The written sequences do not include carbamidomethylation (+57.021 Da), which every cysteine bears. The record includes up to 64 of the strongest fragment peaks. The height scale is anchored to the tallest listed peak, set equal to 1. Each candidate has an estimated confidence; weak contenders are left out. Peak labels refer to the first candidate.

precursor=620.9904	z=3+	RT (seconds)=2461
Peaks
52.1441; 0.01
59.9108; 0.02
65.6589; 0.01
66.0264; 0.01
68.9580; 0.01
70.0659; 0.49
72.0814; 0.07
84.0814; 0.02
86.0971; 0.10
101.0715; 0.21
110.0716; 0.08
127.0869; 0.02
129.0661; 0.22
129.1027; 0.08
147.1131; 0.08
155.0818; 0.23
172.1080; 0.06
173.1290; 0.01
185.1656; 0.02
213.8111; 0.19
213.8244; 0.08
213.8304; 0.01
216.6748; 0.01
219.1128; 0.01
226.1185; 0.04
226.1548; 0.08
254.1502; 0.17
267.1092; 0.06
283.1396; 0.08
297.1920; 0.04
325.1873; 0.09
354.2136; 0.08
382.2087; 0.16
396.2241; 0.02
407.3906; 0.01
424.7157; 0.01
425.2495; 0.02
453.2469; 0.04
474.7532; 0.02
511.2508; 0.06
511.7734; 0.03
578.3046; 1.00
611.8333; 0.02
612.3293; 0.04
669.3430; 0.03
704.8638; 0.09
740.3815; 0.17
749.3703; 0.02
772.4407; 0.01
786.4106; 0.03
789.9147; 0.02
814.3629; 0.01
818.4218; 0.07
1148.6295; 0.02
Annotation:
- 147.1131: y1 +K
- 786.4106: y7
- 511.7734: y9(2+) +HV
- 611.8333: y11(2+) +IS
- 669.3430: y12(2+) +D
- 704.8638: y13(2+) +A
- 740.3815: y14(2+) +A
- 789.9147: y15(2+) +V
- 818.4218: y16(2+) +G
- 578.3046: y17(3+) +P
- 129.0661: b2 +GA
- 226.1185: b3 +P
- 283.1396: b4 +G
- 382.2087: b5 +V
- 453.2469: b6 +A
- 129.1027: y1-H2O
- 101.0715: a2
- 354.2136: a5
- 425.2495: a6
- 127.0869: internal PG-CO
- 155.0818: internal PG
- 254.1502: internal PGV
- 325.1873: internal APGV
- 396.2241: internal PGVAA
- 511.2508: internal PGVAAD
- 70.0659: imm P
- 72.0814: imm V
- 84.0814: imm K-NH3
- 86.0971: imm L/I
- 110.0716: imm H
Rank 1: GAPGVAADISHVNTHSTVK
Estimated confidence: secure, 99%
Also possible: none
Chemical formula: C79H129N25O27; Calculated mass: 1859.9490 Da; Matched intensity: 83%; Bond coverage: 10 of 18; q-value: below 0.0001; From protein: Malate dehydrogenase (CNAG_03225, J9VXN5); Precursor neutral mass: 1859.949 Da

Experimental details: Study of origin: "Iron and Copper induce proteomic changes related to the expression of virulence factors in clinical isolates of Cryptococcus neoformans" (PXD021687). Biological source: Cryptococcus neoformans VNI. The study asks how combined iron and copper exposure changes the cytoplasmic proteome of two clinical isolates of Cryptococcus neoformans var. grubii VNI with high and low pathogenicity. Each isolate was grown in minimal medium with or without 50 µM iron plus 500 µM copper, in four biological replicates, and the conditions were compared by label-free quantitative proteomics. Sample conditions: strain: clinical isolate 2807 (VNI); material: cytoplasmic protein extract of yeast cells; medium: minimal medium. Digestion protease: trypsin. Source instrument: Q Exactive HF.